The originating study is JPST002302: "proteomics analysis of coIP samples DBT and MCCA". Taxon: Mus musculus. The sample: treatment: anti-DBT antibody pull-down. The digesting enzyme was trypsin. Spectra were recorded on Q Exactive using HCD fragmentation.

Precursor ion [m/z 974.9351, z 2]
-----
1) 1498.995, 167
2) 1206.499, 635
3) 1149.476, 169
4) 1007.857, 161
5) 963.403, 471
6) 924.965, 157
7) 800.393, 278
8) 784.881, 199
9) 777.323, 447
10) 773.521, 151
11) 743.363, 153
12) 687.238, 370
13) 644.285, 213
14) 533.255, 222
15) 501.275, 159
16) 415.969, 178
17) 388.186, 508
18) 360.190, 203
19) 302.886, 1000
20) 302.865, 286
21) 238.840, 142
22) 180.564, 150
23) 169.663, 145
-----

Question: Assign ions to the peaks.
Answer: y4 533.255 | y6 777.323 | y7 963.403 | y8 1149.476 | y9 1206.499 | b3 388.186 | b4 501.275 | b6 743.363 | b7 800.393 | y5-H2O 644.285 | a3 360.190

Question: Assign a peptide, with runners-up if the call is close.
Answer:
* [Gln->pyro-Glu]-QYLLNQGWWDEEQEK	99%

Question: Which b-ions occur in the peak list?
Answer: b3, b4, b6 and b7.

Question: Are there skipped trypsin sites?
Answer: Zero.

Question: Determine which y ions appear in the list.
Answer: y4, y6, y7, y8 and y9.

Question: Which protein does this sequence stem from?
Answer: 2-oxoisovalerate dehydrogenase subunit alpha, mitochondrial (Bckdha, P50136), residues 363 to 377.